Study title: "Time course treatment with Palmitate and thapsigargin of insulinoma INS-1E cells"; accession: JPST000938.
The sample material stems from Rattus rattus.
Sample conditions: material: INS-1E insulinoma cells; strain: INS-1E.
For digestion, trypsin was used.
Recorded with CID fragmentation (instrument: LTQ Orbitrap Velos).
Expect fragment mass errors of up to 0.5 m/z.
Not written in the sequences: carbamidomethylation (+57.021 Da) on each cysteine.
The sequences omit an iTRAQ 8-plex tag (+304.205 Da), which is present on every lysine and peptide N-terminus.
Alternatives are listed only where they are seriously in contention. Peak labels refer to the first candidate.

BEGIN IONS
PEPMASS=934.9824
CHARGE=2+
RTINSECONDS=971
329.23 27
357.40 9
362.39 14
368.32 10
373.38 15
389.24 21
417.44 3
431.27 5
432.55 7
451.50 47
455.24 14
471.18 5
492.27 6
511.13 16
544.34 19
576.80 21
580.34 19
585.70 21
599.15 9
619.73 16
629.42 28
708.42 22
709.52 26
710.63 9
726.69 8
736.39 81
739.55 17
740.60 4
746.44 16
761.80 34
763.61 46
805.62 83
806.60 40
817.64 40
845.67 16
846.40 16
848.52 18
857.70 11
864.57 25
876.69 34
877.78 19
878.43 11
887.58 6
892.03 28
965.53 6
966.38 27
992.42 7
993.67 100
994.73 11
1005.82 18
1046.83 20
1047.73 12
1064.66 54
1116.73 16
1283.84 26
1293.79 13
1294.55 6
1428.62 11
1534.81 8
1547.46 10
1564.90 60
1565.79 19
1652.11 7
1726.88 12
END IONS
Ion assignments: 362.39 -> b1, 451.50 -> y1, 580.34 -> y2, 708.42 -> y3 or a4, 736.39 -> b4, 805.62 -> y4, 806.60 -> y4 isotope, 846.40 -> b5-18, 864.57 -> b5, 876.69 -> y5, 877.78 -> y5 isotope, 965.53 -> a6, 993.67 -> b6, 994.73 -> b6 isotope, 1005.82 -> y6, 1064.66 -> b7, 1116.73 -> y7-17, 1293.79 -> y8
ID: GVDCQEAPQEK (prob. 99%)
Modifications: only the fixed ones; Monoisotopic mass: 1867.9559 Da; Precursor mass error: -3.0 ppm; Share of listed intensity explained: 45%; Bond coverage: 8 of 10; Protein match: Transcriptional regulator ATRX (Atrx, A0A8I6GFB1); Order not fixed by the main ion series: V2-D3, P8-Q9